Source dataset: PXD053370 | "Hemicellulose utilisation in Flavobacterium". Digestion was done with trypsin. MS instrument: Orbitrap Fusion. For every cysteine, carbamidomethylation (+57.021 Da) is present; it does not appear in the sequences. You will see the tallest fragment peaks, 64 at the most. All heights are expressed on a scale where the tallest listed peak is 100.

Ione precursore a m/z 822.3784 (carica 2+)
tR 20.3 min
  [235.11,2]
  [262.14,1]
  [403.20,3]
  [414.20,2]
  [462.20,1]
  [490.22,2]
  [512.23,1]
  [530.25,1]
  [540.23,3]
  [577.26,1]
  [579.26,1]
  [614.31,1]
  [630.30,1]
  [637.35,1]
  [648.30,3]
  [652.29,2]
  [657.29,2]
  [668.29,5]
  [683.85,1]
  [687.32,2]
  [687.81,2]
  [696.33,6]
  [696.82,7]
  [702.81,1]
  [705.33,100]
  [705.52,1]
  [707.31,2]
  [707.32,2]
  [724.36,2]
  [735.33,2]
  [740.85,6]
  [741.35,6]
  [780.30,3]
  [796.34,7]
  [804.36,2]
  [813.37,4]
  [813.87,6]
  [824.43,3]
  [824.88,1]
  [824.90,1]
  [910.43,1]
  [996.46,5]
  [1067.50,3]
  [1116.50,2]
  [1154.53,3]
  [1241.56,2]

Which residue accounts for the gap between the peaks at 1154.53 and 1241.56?
Subtraction gives 87.03, which matches the residue mass of serine (S) (87.03).

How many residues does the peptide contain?
It contains 15 residues.

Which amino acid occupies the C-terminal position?
Lysine, written K.

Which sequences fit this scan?
YAPASSASIQQDYDK
Match probability: 99%

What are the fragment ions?
y2 at 262.14 | b4 at 403.20 | int PASSA at 414.20 | b5 at 490.22 | y4 at 540.23 | b6 at 577.26 | b7 at 648.30 | y5 at 668.29 | y13-H2O 2+ at 696.33 | y13-NH3 2+ at 696.82 | y13 2+ at 705.33 | b8 at 735.33 | y14 2+ at 740.85 | y14 2+ isotope at 741.35 | y6 at 796.34 | prec-H2O 2+ at 813.37 | prec-NH3 2+ at 813.87 | y8 at 996.46 | y9 at 1067.50 | y10 at 1154.53 | y11 at 1241.56

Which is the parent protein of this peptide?
Oxygen tolerance (SAMN02927916_1147, A0ABY0LDE5, Flavobacterium anhuiense), residues 554 to 568 (other genes whose proteins hold it: 2).

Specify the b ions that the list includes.
b4, b5, b6, b7 and b8.